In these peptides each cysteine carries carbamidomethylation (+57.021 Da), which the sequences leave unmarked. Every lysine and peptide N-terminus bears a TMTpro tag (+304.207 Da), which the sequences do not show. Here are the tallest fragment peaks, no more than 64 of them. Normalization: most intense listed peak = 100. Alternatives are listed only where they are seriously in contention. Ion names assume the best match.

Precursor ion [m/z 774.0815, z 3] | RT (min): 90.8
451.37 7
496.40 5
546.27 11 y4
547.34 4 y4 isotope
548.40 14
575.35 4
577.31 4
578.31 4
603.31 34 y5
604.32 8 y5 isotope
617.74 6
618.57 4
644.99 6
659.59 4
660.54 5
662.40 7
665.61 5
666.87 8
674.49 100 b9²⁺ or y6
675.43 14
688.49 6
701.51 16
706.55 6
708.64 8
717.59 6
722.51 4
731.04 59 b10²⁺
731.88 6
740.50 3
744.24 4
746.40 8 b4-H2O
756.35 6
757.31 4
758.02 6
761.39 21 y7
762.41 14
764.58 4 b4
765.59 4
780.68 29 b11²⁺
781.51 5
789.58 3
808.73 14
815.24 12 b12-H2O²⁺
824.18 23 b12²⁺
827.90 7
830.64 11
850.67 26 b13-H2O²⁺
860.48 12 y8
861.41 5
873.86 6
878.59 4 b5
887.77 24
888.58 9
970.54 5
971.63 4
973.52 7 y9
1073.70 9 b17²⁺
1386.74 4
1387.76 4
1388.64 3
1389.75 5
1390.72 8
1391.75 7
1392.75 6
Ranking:
- SWSVNLDQLLVSAGDQQR 99%
Chemical formula: C94[13C]7H163N27[15N]2O33
Theoretical neutral mass: 2319.2144 Da
Share of listed intensity explained: 53%
Bonds covered: 9 of 17
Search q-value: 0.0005
Source protein: PDZ domain-containing protein 2 (PDZD2, O15018)
Residues: 2572-2589
Protein's organism: Homo sapiens
Observed mass: 2319.223 Da
Residues whose order the peaks leave open: S1-V4, L6-L9, D15-Q17

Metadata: The material is from Homo sapiens. The proteins had been digested by trypsin. Mass spectrometer: Orbitrap Eclipse. Fragmentation method: CID. Fragments were measured at unit resolution, so match them within 0.5 m/z.